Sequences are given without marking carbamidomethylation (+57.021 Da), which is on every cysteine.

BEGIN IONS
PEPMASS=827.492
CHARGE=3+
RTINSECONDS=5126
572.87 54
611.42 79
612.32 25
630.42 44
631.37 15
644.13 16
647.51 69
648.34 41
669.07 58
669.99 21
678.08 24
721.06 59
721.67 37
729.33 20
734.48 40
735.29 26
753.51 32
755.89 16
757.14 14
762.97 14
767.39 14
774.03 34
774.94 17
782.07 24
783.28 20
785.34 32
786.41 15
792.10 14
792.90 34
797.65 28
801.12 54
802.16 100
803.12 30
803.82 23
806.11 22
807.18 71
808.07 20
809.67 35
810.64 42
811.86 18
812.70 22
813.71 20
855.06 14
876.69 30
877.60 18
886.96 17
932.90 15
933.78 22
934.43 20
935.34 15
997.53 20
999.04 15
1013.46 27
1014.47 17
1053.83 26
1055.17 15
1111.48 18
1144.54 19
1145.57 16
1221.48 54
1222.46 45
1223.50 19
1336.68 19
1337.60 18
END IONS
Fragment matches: 729.33 -> y6, 669.07 -> y12^2, 774.03 -> y14^2 +PL, 999.04 -> y19^2, 1055.17 -> y20^2 +L, 934.43 -> b10, 1144.54 -> b12 +PL, 572.87 -> b12^2, 678.08 -> b14^2 +PI, 734.48 -> b15^2 +I, 762.97 -> b16^2 +G, 876.69 -> b18^2 +NI, 997.53 -> b20^2 +LQ, 1053.83 -> b21^2 +L, 1111.48 -> b22^2 +D, 1013.46 -> y9 or b11-H2O, 1336.68 -> y12 or b14-H2O, 1145.57 -> b12+i
Possible sequences: {"TGGRLPPGPTPLPIIGNILQLDLK": "99%"}
Modified residues: none
Chemical formula: C114H194N30O31
Share of listed intensity explained: 25%
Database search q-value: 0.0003

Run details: Recorded for this sample: material: liver. The sample was digested using trypsin. Dissociation method: CID. Low-resolution MS/MS; allow 0.5 m/z on fragment masses.